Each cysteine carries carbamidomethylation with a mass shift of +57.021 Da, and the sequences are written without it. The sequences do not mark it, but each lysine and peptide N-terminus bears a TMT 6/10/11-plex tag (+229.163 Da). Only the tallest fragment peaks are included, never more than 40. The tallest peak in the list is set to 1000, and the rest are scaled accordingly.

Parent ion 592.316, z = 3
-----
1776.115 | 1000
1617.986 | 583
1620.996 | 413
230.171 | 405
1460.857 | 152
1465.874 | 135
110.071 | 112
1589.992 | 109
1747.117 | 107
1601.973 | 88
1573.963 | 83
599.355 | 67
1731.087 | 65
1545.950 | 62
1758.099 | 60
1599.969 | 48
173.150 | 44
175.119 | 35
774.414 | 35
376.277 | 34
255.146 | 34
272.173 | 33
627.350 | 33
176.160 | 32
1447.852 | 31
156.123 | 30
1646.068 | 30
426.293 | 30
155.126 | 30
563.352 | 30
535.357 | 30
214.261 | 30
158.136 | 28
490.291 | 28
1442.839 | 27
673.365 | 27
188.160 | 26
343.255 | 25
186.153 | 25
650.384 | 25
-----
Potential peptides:
- LM(ox)HSSSLTNSSIPR: good
Theoretical neutral mass: 1773.9246 Da | Cleavages seen: 7 of 13 | Residues the ladder does not order: S4-L7, N9-I12
Ion assignments:
  175.12 y_1
  272.17 y_2
  673.37 y_6
  774.41 y_7
  343.26 b_1
  490.29 b_2
  627.35 b_3
  255.15 y_2-NH3
  426.29 b_2-CH4SO
  563.35 b_3-CH4SO
  650.38 b_4-CH4SO
  599.36 a_3
  110.07 H immonium
  230.17 cleaved tag

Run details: Sample source (organism): Homo sapiens. Sample conditions: strain: iPSC line with NKX2-1 GFP and SFTPC tdTomato reporters; material: iPSC-derived alveolar epithelial type 2 cells; genotype: doxycycline-inducible KRAS G12D in AAVS1; extract: whole proteome; tmt mix: doxycycline vs vehicle. Proteins were cut into peptides with trypsin. The measurements were made on Q Exactive HF-X. These are deconvoluted peaks, so an ion of higher charge, the precursor included, can appear at its 1+ m/z.